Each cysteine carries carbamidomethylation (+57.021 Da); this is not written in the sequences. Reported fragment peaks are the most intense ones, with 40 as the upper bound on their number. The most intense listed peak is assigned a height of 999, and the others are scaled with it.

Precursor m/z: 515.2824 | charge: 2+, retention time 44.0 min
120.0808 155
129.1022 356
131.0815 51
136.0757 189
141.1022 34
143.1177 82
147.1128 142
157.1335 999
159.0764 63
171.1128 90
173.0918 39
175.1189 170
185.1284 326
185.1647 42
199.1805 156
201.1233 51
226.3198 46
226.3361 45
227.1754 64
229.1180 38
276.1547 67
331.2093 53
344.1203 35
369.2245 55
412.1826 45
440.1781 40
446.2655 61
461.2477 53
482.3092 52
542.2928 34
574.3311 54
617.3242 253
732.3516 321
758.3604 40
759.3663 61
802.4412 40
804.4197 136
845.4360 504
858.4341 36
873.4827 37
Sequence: AILDGNGLEK [almost certain, 99%]
Chemical formula: C44H76N12O16
Calculated mass: 1028.5502 Da
Intensity explained: 70%
Cleavages seen: 6 of 9
Order not fixed by the main ion series: A1-I2, G5-N6, G7-L8
Matched peaks: a2 157.13, y8 845.44, y1-H2O 129.10, b2 185.13, y7 732.35, y6 617.32, int IL-CO 199.18, y1 147.11, int GL 171.11, int GL-CO 143.12, y2 276.15, int IL 227.18, y4 446.27, int LD-CO 201.12, int LD 229.12, int DGNG 344.12, y5-H2O 542.29
Likely also present: SAADLISQAR/2 at m/z 516.28, with b2 159.08, y1 175.12, y4 461.25, y5 574.33, y7 802.44, y8 873.48

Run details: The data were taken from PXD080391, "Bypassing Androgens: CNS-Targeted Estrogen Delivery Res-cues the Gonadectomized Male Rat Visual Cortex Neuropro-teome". Sampled organism(s): Rattus norvegicus. Experimental condition: strain: Brown Norway; material: visual cortex. Proteins were cut into peptides with trypsin. Note that the instrument was Orbitrap Exploris 480.